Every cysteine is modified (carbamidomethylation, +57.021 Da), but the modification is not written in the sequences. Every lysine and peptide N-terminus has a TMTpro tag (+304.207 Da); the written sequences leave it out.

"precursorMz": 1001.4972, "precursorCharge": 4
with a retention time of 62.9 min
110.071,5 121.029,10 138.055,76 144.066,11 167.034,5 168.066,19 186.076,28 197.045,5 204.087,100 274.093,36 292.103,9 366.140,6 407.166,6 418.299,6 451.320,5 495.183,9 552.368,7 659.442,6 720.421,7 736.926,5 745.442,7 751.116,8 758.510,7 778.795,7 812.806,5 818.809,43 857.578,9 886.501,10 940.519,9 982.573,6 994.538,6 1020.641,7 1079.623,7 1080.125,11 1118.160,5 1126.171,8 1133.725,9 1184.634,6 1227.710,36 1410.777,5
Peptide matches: unassigned
Observed mass: 4001.960 Da

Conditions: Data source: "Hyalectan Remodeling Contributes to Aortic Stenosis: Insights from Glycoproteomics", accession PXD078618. Sample source (organism): Homo sapiens. Sample conditions: material: aortic valve leaflet; extract: guanidine HCl extract, glycopeptide enriched (HILIC-Z); multiplexed groups: control valve, noncalcified and calcified regions of diseased valve, pooled reference. The proteins underwent trypsin digestion. Mass spectrometer: Orbitrap Ascend. Fragmentation method: HCD.